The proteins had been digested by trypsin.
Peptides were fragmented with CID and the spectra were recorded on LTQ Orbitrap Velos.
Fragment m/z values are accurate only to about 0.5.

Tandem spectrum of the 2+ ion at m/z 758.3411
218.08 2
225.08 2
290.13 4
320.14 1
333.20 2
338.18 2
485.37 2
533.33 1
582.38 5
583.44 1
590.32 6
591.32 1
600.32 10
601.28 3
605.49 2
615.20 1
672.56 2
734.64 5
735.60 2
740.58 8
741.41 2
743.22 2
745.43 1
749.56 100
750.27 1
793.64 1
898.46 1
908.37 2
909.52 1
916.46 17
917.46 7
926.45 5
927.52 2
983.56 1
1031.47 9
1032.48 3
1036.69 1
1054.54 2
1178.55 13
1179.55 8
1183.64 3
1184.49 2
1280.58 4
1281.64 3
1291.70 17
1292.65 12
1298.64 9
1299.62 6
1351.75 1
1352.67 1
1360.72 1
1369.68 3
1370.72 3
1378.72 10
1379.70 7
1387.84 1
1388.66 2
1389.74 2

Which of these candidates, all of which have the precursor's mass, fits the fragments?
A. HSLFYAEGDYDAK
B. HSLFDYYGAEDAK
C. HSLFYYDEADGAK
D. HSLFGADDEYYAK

HSLFDYYGAEDAK, labeled B. Matching the b and y ions to the spectrum gives 12 for A, 19 for B, 12 for C and 10 for D.

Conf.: confident
Annotated peaks:
- 749.56: prec-H2O++
- 916.46: y8
- 1291.70: y11
- 1178.55: y10
- 1292.65: y11 isotope
- 600.32: b5
- 1378.72: y12
- 1298.64: b11
- 1031.47: y9
- 1179.55: y10 isotope
- 917.46: y8 isotope
- 1379.70: y12 isotope
- 1299.62: b11 isotope
- 590.32: y6
- 926.45: b7
- 582.38: b5-H2O
- 1280.58: b11-H2O
- 1032.48: y9 isotope
- 1281.64: b11-H2O isotope
- 1183.64: b10
- 1369.68: b12
- 1370.72: b12 isotope
- 601.28: b5 isotope
- 927.52: b7 isotope
- 908.37: b7-H2O
- 225.08: b2
- 485.37: b4
- 1054.54: b9
- 1184.49: b10 isotope
- 333.20: y3
- 745.43: b6-H2O
- 583.44: b5-H2O isotope
- 591.32: y6 isotope
- 909.52: b7-H2O isotope
- 533.33: y5